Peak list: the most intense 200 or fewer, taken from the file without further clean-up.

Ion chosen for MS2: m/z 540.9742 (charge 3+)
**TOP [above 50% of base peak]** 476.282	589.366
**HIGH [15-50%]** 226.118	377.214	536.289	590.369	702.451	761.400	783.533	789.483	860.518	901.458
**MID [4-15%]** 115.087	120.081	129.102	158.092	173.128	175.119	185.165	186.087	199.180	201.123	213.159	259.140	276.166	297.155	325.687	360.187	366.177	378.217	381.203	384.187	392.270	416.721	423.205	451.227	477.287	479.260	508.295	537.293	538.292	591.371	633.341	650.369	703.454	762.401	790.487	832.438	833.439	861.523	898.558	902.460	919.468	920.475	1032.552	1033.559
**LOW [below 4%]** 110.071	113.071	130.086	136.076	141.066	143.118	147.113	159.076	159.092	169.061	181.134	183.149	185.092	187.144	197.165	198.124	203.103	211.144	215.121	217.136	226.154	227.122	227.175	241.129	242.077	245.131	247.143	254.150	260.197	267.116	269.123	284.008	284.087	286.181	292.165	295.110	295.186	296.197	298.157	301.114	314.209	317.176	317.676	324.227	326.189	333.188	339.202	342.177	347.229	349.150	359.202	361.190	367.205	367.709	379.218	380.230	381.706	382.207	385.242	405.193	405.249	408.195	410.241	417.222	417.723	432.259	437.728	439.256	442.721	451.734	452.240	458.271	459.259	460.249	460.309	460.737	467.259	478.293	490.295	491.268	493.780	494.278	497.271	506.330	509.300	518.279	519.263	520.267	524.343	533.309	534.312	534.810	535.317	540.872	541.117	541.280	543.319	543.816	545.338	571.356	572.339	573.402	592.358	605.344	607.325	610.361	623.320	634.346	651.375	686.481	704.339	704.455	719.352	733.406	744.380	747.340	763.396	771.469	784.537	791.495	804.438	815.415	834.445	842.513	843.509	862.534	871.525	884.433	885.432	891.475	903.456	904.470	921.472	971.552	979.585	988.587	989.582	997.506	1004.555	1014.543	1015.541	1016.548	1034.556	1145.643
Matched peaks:
175.119	y1
276.166	y2
377.214	y3
476.282	y4
589.366	y5
295.186	y5(2+)
702.451	y6
789.483	y7
860.518	y8
543.319	y10(2+)
292.165	b2
423.205	b3
536.289	b4
633.341	b5
317.176	b5(2+)
761.400	b6
381.203	b6(2+)
832.438	b7
416.721	b7(2+)
919.468	b8
1032.552	b9
1145.643	b10
158.092	y1-17
259.140	y2-17
359.202	y3-18
360.187	y3-17
458.271	y4-18
459.259	y4-17
571.356	y5-18
572.339	y5-17
286.181	y5-18(2+)
771.469	y7-18
842.513	y8-18
971.552	y9-17
534.312	y10-18(2+)
405.193	b3-18
203.103	b3-18(2+)
518.279	b4-18
519.263	b4-17
744.380	b6-17
815.415	b7-17
901.458	b8-18
1014.543	b9-18
508.295	a4
605.344	a5
733.406	a6
804.438	a7
891.475	a8
1004.555	a9
141.066	internal-AS-18
159.076	internal-AS
173.128	internal-SI-28
183.149	internal-LP-28
185.165	internal-LV-28
198.124	internal-PQ-28
199.180	internal-IL-28
201.123	internal-SI
211.144	internal-LP
213.159	internal-LV
217.136	internal-ML-28
226.118	internal-PQ
227.175	internal-IL
245.131	internal-ML
267.116	internal-YM-28
295.110	internal-YM
296.197	internal-SIL-18
297.155	internal-PQA
314.209	internal-SIL
339.202	internal-LPQ
384.187	internal-PQAS
385.242	internal-ASIL
408.195	internal-YML
410.241	internal-LPQA
497.271	internal-PQASI
136.076	Y immonium
227.122	internal-PQ M+1
298.157	internal-PQA M+1
317.676	b5(2+) M+1
361.190	y3-17 M+1
378.217	y3 M+1
379.218	y3 M+2
381.706	b6(2+) M+1
382.207	b6(2+) M+2
417.222	b7(2+) M+1
417.723	b7(2+) M+2
477.287	y4 M+1
478.293	y4 M+2
509.300	a4 M+1
520.267	b4-17 M+1
534.810	y10-18(2+) M+1
535.317	y10-18(2+) M+2
537.293	b4 M+1
538.292	b4 M+2
543.816	y10(2+) M+1
590.369	y5 M+1
591.371	y5 M+2
634.346	b5 M+1
703.454	y6 M+1
704.455	y6 M+2
762.401	b6 M+1
790.487	y7 M+1
791.495	y7 M+2
833.439	b7 M+1
834.445	b7 M+2
843.509	y8-18 M+1
861.523	y8 M+1
862.534	y8 M+2
902.460	b8-18 M+1
903.456	b8-18 M+2
920.475	b8 M+1
921.472	b8 M+2
1015.541	b9-18 M+1
1016.548	b9-18 M+2
1033.559	b9 M+1
1034.556	b9 M+2
Best candidate: KYMLPQASILVTTR (0.99)
Mods: none
Elemental formula: C73H125N19O20S
Explained intensity: 79%
Source protein: NLR family member X1 (NLRX1, Q86UT6)
Protein positions: 278-291
Order taken from the database: K1-Y2

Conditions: Origin (species): Homo sapiens. Peptides were produced with trypsin as the protease. The method of fragmentation was HCD.